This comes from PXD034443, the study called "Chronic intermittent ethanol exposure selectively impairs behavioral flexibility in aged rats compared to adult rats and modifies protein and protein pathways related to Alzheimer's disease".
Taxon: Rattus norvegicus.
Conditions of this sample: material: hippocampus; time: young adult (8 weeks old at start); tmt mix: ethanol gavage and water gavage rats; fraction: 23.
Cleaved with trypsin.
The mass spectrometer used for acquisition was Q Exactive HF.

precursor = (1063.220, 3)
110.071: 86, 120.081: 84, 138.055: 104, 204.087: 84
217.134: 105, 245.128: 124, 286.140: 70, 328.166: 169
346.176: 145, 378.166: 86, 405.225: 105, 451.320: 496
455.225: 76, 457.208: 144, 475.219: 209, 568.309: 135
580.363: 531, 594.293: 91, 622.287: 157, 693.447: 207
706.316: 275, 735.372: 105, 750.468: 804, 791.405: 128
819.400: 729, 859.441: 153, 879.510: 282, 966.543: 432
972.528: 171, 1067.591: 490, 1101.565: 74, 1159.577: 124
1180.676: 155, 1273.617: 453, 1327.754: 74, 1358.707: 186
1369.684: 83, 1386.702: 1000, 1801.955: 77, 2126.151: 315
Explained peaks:
y1 +K[+304.2071] 451.320
y2 +E 580.363
y3 +L 693.447
y4 +G 750.468
y5 +E 879.510
y6 +S 966.543
y7 +T 1067.591
y8 +L 1180.676
y9 +F 1327.754
y13 1801.955
b3 +DGI 286.140
b7 706.316
b8 +I 819.400
b12 1159.577
b13 +N 1273.617
b14 +I 1386.702
b14-NH3 1369.684
a8 791.405
a14 1358.707
int PF-CO 217.134
int PF 245.128
int PFT-H2O 328.166
int PFT 346.176
int FTE 378.166
int PGHI 405.225
int PGSVN 455.225
int PFTE 475.219
int PGSVNI 568.309
int PFTEF 622.287
int PFTEFL 735.372
imm. H 110.071
imm. F 120.081
Shortlist:
#1 DGIEPGHIPGSVNIPFTEFLTSEGLEK[+304.2071] [99%]
PTMs: a TMTpro tag on K27 | Molecular formula: C138[13C]7H224N32[15N]2O46 | Monoisotopic mass: 3186.6410 Da | Matched intensity: 88% | Backbone bonds with an ion: 15 of 26 | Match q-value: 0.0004 | From protein: 3-mercaptopyruvate sulfurtransferase (Mpst, P97532) | Taxon: Rattus norvegicus | Precursor neutral mass: 3186.638 Da